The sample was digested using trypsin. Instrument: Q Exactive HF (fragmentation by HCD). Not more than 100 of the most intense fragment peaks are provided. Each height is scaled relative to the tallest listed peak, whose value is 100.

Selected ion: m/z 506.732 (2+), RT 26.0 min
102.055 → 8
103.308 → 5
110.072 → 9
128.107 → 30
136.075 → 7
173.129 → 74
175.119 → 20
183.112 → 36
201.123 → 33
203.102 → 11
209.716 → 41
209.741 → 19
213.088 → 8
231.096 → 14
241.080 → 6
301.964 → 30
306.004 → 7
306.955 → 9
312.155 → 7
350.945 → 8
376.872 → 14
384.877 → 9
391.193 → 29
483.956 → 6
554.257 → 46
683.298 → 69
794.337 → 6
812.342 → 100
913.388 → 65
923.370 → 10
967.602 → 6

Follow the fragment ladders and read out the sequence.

The 2+ precursor at m/z 506.732 corresponds to a neutral mass of 1011.449 Da.

y series | from C-terminus | start H2O + H+ (19.018):
y1 175.119: +156.101 = R
y3 391.193: +216.074 = possibly D + T, or E + S (order not shown)
y4 554.257: +163.064 = Y
y5 683.298: +129.041 = E
y6 812.342: +129.044 = E
y7 913.388: +101.046 = T
Step from the last y ion to MH+: 99.07 = V

Combined: VTEEY[gap 216.074]R. These steps give only the mass of each gap.

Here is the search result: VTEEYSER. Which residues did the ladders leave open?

216.074 = SE (calculated 216.075)
The peptide's calculated mass is 1011.451 Da.

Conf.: 99%
Peak identities:
812.342: y6
173.129: a2
683.298: y5
913.388: y7
554.257: y4
183.112: b2-18
201.123: b2
391.193: y3
175.119: y1
231.096: int(TE)
203.102: int(TE-28)
102.055: imm(E)
213.088: int(TE-18)
312.155: b3-18
136.075: imm(Y)
794.337: y6-18